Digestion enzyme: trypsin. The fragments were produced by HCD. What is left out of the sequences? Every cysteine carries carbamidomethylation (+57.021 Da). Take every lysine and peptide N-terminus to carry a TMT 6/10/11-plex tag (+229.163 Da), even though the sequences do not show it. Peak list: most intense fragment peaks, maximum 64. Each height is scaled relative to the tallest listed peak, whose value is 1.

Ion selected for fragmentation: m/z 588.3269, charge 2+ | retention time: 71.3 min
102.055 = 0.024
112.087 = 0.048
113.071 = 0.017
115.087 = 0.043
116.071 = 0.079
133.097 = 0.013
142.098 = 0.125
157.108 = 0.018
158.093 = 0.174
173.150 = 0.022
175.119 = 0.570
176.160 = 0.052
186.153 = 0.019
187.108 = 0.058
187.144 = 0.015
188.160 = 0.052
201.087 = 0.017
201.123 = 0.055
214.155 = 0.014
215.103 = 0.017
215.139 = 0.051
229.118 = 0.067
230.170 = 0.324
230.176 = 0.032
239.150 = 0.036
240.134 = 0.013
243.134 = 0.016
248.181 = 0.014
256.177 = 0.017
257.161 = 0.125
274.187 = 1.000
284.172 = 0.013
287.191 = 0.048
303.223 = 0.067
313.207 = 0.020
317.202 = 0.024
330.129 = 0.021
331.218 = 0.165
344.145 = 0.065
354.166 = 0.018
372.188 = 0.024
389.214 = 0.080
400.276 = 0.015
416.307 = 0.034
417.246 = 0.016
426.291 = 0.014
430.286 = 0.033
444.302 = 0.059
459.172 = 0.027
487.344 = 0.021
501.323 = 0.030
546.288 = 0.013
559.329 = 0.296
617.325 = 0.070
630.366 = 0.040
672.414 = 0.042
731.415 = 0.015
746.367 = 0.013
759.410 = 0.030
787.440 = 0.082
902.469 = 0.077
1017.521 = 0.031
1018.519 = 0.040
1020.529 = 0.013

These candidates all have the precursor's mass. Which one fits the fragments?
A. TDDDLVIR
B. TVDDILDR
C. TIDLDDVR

Candidate C: TIDLDDVR. b and y ions matched: 2 for A, 4 for B and 10 for C.

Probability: 0.99
Fragment assignments: imm. R-NH3 = 112.087, y1-H2O = 157.108, y1-NH3 = 158.093, y1 = 175.119, internal DV-CO = 187.108, internal ID-CO = 201.123, internal DV = 215.103, internal ID = 229.118, whole tag = 230.170, y2-H2O = 256.177, y2-NH3 = 257.161, y2 = 274.187, a1 = 303.223, internal DDV = 330.129, b1 = 331.218, internal DLD = 344.145, y3-NH3 = 372.188, y3 = 389.214, a2 = 416.307, b2-H2O = 426.291, b2 = 444.302, internal DLDD = 459.172, b3 = 559.329, y5 = 617.325, b4 = 672.414, b5 = 787.440, b6 = 902.469